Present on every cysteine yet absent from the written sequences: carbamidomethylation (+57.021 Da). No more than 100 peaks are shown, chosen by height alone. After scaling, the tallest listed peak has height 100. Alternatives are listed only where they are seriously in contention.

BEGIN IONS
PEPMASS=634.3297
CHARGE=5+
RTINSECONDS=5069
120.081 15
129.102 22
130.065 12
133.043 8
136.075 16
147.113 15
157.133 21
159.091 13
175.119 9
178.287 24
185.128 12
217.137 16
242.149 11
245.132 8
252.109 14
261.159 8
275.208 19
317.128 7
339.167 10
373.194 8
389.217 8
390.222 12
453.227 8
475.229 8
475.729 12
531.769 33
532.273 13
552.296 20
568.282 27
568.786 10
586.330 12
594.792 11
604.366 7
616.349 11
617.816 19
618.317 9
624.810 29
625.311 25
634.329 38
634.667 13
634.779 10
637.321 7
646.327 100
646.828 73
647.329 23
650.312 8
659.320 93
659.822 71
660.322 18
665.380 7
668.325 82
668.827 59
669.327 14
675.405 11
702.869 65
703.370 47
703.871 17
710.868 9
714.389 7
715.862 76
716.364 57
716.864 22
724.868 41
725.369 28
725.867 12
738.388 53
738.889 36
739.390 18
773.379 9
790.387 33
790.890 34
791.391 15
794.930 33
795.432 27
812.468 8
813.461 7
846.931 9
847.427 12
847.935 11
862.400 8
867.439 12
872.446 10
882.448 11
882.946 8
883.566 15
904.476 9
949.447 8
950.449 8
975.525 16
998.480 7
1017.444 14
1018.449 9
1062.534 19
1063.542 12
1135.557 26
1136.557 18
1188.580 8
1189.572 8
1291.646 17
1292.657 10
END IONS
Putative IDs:
1) NHTERDPVLWSLMLAIGVCYHASLEKK, 0.99
Formula: C141H223N39O40S2
Bonds covered: 18 of 26
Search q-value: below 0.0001
Source protein: E3 ubiquitin-protein ligase RNF213 (RNF213, Q63HN8)
Species: Homo sapiens
Order not shown by the fragments: N1-H2, T3-V8, S23-E25
Ions assigned: 147.113 [y1]; 275.208 [y2]; 604.366 [y5]; 675.405 [y6]; 812.468 [y7]; 975.525 [y8]; 1135.557 [y9]; 568.282 [y9++]; 617.816 [y10++]; 1291.646 [y11]; 646.327 [y11++]; 702.869 [y12++]; 738.388 [y13++]; 794.930 [y14++]; 252.109 [b2]; 949.447 [b8]; 475.229 [b8++]; 1062.534 [b9]; 531.769 [b9++]; 624.810 [b10++]; 668.325 [b11++]; 724.868 [b12++]; 790.387 [b13++]; 846.931 [b14++]; 882.448 [b15++]; 129.102 [y1-H2O]; 637.321 [y11-H2O++]; 659.320 [b11-H2O++]; 715.862 [b12-H2O++]; 634.329 [parent^5]; 157.133 [LA-CO internal]; 185.128 [LA internal]; 217.137 [LM-CO internal]; 242.149 [AIG internal]; 245.132 [LM internal]; 317.128 [GVC internal]; 133.043 [immonium C(cam)]; 136.075 [immonium Y]; 159.091 [immonium W]; 532.273 [b9++ isotope]; 568.786 [y9++ isotope]; 618.317 [y10++ isotope]; 625.311 [b10++ isotope]; 646.828 [y11++ isotope]; 647.329 [y11++ 2nd isotope]; 659.822 [b11-H2O++ isotope]; 660.322 [b11-H2O++ 2nd isotope]; 668.827 [b11++ isotope]; 669.327 [b11++ 2nd isotope]; 703.370 [y12++ isotope]; 703.871 [y12++ 2nd isotope]; 716.364 [b12-H2O++ isotope]; 716.864 [b12-H2O++ 2nd isotope]; 725.369 [b12++ isotope]; 725.867 [b12++ 2nd isotope]; 738.889 [y13++ isotope]; 739.390 [y13++ 2nd isotope]; 790.890 [b13++ isotope]; 791.391 [b13++ 2nd isotope]; 795.432 [y14++ isotope]; 847.427 [b14++ isotope]; 847.935 [b14++ 2nd isotope]; 882.946 [b15++ isotope]; 950.449 [b8 isotope]; 1063.542 [b9 isotope]; 1136.557 [y9 isotope]; 1292.657 [y11 isotope]

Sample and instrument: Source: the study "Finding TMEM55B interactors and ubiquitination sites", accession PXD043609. Sample: Homo sapiens. Recorded for this sample: strain: U2OS; material: cells; genotype: overexpression of TMEM55B-GFP; extract: GFP immunoprecipitation, gel bands. Protease: trypsin. Recorded with HCD fragmentation (instrument: Orbitrap Fusion Lumos).